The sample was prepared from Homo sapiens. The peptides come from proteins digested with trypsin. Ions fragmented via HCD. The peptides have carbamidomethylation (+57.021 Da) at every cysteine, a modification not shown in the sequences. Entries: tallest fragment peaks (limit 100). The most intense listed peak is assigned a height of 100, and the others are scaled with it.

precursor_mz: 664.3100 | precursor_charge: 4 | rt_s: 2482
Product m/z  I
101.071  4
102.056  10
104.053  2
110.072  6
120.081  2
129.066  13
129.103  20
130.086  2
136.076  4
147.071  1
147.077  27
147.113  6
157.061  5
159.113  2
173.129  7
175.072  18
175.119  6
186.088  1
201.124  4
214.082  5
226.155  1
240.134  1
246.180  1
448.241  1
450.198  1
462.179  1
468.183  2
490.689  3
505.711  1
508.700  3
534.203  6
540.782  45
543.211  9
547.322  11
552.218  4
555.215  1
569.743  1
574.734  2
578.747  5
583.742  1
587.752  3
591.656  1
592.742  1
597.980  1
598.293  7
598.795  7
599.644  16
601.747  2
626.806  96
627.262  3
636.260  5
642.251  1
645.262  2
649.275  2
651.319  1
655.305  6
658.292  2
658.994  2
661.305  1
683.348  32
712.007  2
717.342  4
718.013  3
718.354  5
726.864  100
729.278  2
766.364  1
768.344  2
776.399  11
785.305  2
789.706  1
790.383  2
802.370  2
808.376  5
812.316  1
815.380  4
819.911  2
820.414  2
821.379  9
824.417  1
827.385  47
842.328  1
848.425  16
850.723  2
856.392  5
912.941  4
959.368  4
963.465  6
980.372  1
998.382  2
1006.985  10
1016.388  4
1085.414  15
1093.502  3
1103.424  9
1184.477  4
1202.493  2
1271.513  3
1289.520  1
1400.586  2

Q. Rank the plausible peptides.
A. SSGGSEHSTEGSVSLGDGQLNRYSSR
Chance of being right: 0.99

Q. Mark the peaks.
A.
101.071 imm. Q
102.056 imm. E
110.072 imm. H
136.076 imm. Y
147.077 a2
157.061 b2-H2O
173.129 SL-CO internal
175.072 b2
175.119 y1
186.088 GQ internal
201.124 SL internal
214.082 b3-H2O
448.241 y7(2+)
508.700 b11(2+)
540.782 y9(2+)
543.211 b12-H2O(2+)
552.218 b12(2+)
592.742 b13-H2O(2+)
598.293 y10(2+)
598.795 y10(2+) isotope
601.747 b13(2+)
626.806 y11(2+)
636.260 b14-H2O(2+)
642.251 b7
645.262 b14(2+)
651.319 y5-NH3
683.348 y12(2+)
717.342 y20(3+)
718.354 y13-NH3(2+)
726.864 y13(2+)
729.278 b8
776.399 y14(2+)
808.376 y23(3+)
812.316 b9-H2O
819.911 y15(2+)
820.414 y15(2+) isotope
827.385 y24(3+)
848.425 y16(2+)
856.392 y25(3+)
912.941 y17(2+)
959.368 b10
963.465 y18(2+)
998.382 b11-H2O
1006.985 y19(2+)
1016.388 b11
1085.414 b12-H2O
1103.424 b12
1184.477 b13-H2O
1202.493 b13
1271.513 b14-H2O
1289.520 b14